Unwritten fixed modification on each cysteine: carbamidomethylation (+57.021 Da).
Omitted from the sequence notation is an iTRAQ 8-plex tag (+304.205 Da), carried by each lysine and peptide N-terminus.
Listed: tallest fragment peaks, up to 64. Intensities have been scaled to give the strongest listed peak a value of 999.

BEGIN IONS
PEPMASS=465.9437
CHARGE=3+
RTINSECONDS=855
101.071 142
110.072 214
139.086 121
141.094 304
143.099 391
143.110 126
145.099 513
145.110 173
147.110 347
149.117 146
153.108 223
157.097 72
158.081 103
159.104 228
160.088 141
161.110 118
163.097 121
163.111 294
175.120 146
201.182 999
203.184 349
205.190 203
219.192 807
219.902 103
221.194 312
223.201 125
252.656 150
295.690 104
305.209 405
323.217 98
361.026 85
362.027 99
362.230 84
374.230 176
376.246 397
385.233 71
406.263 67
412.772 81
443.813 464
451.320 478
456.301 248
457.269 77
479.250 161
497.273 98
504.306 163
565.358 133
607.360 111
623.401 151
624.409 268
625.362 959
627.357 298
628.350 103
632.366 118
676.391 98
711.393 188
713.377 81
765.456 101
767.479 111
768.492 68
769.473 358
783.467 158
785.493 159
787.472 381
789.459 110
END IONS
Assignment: AQQAQNK
Confidence: good
Molecular formula: C45[13C]14H102N18[15N]2O18 | Monoisotopic mass: 1394.8091 Da | Error: +0.1 ppm | Intensity explained: 14% | Bond coverage: 5 of 6 | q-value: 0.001 | Precursor neutral mass: 1394.809 Da | Residues the ladder does not order: A4-Q5
Assignments: 101.071 -> Imm-Q | 305.209 -> cleaved tag | 376.246 -> b1 | 451.320 -> y1 | 504.306 -> b2 | 565.358 -> y2 | 632.366 -> b3 | 676.391 -> y3-NH3

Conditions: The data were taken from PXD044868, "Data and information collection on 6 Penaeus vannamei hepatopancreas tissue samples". The material is from Penaeus vannamei. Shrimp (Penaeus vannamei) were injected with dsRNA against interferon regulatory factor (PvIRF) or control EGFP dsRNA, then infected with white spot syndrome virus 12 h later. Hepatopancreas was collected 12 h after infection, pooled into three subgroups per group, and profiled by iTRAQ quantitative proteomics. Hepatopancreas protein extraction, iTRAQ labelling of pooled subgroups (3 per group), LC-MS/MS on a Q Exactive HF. Recorded for this sample: material: hepatopancreas; treatment: white spot syndrome virus infection; time: 12 h post infection. The proteins were cleaved with trypsin. Instrument for these spectra: Q Exactive HF.